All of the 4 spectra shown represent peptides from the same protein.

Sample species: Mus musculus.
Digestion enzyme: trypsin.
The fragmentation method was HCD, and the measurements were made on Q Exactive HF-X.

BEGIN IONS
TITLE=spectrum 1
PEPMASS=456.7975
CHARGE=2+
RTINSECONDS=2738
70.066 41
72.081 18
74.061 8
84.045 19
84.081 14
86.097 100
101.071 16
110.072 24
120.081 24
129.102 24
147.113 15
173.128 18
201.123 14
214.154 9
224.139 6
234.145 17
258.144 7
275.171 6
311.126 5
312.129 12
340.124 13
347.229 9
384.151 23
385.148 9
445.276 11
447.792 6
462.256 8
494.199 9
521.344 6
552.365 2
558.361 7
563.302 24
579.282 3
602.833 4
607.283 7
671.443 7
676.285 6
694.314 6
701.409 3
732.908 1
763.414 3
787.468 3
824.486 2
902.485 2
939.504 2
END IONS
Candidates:
1) QLLLAVQK, probability 99%
Matched peaks: 72.081 [imm V], 84.045 [imm Q-17], 84.081 [imm K-17], 86.097 [imm L/I], 101.071 [a1], 129.102 [y1-18], 147.113 [y1], 214.154 [a2], 224.139 [b2-18], 258.144 [y2-17], 275.171 [y2], 445.276 [y4], 447.792 [p-18^2], 521.344 [b5-18], 558.361 [y5], 671.443 [y6]
Apparently also in the isolation window: SDHPGISITDLSK, 3+, precursor 457.24. Ions: 234.145 [y2], 340.124 [b3], 347.229 [y3], 462.256 [y4], 494.199 [b5], 563.302 [y5], 607.283 [b6], 694.314 [b7], 763.414 [y7]

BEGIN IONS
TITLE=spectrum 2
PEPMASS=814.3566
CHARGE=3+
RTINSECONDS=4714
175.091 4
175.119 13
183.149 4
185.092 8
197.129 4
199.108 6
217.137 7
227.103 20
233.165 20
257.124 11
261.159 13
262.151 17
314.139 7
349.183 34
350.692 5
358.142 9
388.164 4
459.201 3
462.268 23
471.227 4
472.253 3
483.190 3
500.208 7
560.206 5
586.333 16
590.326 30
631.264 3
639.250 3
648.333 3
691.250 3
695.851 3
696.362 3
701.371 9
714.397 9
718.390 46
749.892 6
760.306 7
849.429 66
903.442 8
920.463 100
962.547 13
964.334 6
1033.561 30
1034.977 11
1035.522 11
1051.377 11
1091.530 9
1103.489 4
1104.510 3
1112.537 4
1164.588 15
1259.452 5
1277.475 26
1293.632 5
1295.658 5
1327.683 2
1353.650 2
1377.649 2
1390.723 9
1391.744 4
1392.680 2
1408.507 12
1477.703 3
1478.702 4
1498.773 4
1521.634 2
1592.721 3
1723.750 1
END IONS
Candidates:
1) GAQGGESMMDSPEMIAMQQLSSR, probability 99%
Matched peaks: 175.119 [y1], 185.092 [int SP], 199.108 [int PE-28], 227.103 [int PE], 257.124 [b3], 262.151 [y2], 349.183 [y3], 350.692 [y6-18^2], 358.142 [int PEM], 388.164 [int MQQ], 459.201 [int AMQQ], 462.268 [y4], 471.227 [int PEMI], 483.190 [b6-17], 500.208 [b6], 590.326 [y5], 695.851 [y12^2], 701.371 [y6-17], 718.390 [y6], 849.429 [y7], 903.442 [y8-17], 920.463 [y8], 964.334 [b10], 1033.561 [y9], 1051.377 [b11], 1164.588 [y10], 1259.452 [b13-18], 1277.475 [b13], 1293.632 [y11], 1408.507 [b14], 1477.703 [y13], 1478.702 [y13 13C], 1592.721 [y14], 1723.750 [y15]
Apparently also in the isolation window: HFTMNELTELYTFEPDLLDDPNSEKKK, 4+, precursor 814.39. Ions: 631.264 [b5], 760.306 [b6], 1103.489 [b9], 1498.773 [y13]

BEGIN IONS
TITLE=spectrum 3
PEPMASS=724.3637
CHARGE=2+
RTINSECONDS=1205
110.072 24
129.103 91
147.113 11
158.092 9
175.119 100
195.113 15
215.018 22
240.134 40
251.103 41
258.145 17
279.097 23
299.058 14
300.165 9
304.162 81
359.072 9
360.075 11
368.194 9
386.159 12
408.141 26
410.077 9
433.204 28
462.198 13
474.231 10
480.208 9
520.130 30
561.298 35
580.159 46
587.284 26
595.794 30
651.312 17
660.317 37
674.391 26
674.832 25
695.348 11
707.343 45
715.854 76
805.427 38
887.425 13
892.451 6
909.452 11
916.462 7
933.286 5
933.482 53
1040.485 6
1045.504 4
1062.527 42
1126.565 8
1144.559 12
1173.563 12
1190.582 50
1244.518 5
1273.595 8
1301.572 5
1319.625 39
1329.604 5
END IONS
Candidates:
1) KEQEQMLKEER, probability 99%
Matched peaks: 158.092 [y1-17], 175.119 [y1], 240.134 [b2-18], 258.145 [b2], 304.162 [y2], 368.194 [b3-18], 433.204 [y3], 561.298 [y4], 587.284 [y9-17^2], 595.794 [y9^2], 651.312 [y10-18^2], 660.317 [y10^2], 715.854 [p-17^2], 805.427 [y6], 887.425 [b7], 916.462 [y7-17], 933.482 [y7], 1045.504 [y8-17], 1062.527 [y8], 1126.565 [b9-18], 1144.559 [b9], 1173.563 [y9-17], 1190.582 [y9], 1319.625 [y10]

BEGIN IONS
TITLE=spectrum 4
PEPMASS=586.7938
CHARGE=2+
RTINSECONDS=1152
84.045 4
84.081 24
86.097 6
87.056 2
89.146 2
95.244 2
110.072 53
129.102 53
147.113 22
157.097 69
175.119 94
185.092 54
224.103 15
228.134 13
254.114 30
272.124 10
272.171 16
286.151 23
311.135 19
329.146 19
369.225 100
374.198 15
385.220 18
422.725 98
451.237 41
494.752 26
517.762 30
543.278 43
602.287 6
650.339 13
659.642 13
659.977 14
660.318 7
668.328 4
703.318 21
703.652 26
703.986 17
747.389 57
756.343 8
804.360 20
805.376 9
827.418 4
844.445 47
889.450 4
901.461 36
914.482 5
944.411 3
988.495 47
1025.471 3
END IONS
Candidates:
1) SPSGPPGSHPPR, probability 99%
Matched peaks: 110.072 [imm H], 157.097 [a2], 175.119 [y1], 185.092 [b2], 254.114 [b3-18], 272.124 [b3], 272.171 [y2], 311.135 [b4-18], 329.146 [b4], 369.225 [y3], 374.198 [y7^2], 422.725 [y8^2], 451.237 [y9^2], 494.752 [y10^2], 543.278 [y11^2], 650.339 [y6], 747.389 [y7], 804.360 [b9], 827.418 [y8-17], 844.445 [y8], 901.461 [y9], 988.495 [y10]

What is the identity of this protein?
Chromatin remodeling regulator CECR2 (Cecr2, E9Q2Z1).

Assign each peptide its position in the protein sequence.
QLLLAVQK (339-346), KEQEQMLKEER (347-357), GAQGGESMMDSPEMIAMQQLSSR (861-883), SPSGPPGSHPPR (1210-1221).

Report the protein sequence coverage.
54 of its 1453 residues (4%).